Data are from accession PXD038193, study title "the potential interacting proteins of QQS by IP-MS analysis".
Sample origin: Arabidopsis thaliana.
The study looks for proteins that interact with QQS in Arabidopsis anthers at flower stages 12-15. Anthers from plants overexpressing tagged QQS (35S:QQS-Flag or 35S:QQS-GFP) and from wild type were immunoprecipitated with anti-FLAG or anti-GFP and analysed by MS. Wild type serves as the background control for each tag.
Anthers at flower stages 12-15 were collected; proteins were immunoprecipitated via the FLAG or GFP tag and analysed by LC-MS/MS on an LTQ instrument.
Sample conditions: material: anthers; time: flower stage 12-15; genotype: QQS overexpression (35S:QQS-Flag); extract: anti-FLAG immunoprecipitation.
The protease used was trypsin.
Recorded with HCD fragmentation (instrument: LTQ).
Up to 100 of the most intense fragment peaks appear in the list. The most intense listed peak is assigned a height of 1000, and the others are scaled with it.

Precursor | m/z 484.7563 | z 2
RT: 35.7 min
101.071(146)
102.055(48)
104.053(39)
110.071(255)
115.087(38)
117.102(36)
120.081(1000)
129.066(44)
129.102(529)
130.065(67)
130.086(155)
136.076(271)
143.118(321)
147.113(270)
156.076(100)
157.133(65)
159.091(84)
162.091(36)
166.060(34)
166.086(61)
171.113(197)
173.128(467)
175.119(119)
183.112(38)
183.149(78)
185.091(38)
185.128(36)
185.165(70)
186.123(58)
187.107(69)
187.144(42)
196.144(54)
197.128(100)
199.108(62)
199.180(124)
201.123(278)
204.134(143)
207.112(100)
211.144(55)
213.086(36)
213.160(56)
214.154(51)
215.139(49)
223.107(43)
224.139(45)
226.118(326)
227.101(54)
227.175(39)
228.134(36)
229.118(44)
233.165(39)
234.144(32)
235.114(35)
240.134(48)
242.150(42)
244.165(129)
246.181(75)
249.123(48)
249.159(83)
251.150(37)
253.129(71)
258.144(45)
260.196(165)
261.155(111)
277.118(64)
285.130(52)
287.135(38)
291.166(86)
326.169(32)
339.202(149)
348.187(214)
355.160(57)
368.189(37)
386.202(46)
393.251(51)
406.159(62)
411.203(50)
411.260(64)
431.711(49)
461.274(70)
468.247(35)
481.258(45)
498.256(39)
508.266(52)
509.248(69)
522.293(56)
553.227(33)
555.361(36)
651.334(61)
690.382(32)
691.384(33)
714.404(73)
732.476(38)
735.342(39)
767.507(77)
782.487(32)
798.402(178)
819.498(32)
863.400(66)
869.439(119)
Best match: VAFEEFVK (prob. 0.99)
Formula: C47H69N9O13
Share of listed intensity explained: 33%
Backbone bonds with an ion: 7 of 7
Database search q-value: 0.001
Residues the ladder does not order: none
Peak identities:
102.055  imm(E)
120.081  imm(F)
129.102  y1-18
130.086  y1-17
143.118  a2
147.113  y1
171.113  b2
246.181  y2
326.169  y5(2+)
393.251  y3
406.159  int. FEE
522.293  y4
553.227  int. FEEF
651.334  y5
798.402  y6
869.439  y7